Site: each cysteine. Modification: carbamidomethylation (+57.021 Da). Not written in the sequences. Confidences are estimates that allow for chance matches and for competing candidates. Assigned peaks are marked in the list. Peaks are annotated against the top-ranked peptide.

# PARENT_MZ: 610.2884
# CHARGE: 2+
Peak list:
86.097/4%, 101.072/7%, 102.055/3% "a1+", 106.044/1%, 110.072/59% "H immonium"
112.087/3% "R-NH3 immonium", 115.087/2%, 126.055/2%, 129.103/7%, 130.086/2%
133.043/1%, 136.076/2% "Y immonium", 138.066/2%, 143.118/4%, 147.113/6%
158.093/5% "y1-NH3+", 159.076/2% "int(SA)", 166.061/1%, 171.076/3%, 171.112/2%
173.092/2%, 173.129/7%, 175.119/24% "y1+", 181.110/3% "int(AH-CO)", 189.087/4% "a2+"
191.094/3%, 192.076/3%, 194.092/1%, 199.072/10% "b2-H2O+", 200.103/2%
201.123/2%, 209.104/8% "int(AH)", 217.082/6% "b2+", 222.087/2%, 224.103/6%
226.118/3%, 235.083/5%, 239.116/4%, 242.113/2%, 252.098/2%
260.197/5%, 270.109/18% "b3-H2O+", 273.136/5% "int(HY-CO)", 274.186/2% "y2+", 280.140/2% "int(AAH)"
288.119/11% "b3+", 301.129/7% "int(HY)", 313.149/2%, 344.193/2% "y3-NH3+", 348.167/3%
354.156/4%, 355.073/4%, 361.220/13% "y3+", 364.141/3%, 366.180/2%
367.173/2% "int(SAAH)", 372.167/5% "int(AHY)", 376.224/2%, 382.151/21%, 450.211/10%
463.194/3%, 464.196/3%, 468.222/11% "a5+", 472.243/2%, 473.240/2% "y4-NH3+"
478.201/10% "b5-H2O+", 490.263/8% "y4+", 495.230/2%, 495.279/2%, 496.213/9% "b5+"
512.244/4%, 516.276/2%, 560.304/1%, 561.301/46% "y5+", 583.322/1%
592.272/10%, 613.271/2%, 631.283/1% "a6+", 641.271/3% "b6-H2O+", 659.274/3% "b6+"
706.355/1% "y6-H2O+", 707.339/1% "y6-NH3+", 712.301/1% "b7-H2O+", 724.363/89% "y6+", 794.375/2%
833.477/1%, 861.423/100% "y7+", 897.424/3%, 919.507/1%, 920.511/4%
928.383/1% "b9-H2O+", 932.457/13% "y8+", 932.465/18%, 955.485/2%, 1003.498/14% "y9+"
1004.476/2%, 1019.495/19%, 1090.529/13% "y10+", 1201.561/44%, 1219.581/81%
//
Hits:
1. ESAAHYAESVR (confident)
Mods: none | Elemental formula: C51H78N16O19 | Monoisotopic mass: 1218.5629 Da | Error: -0.5 ppm | Explained intensity: 60% | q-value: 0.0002 | From protein: Peptidase M48 domain-containing protein (SRIMR7_27210, A0ABY3Z8P2) | Location: 301-311 | Organism: Streptomyces rimosus

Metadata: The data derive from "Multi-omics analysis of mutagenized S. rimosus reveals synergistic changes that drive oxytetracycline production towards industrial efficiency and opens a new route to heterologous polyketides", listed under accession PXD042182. Sample from Streptomyces rimosus subsp. rimosus. Conditions of this sample: material: cells. Digestion: trypsin. The peptides were measured on Q Exactive HF. Charge deconvolution was applied to those fragments whose charge was readable.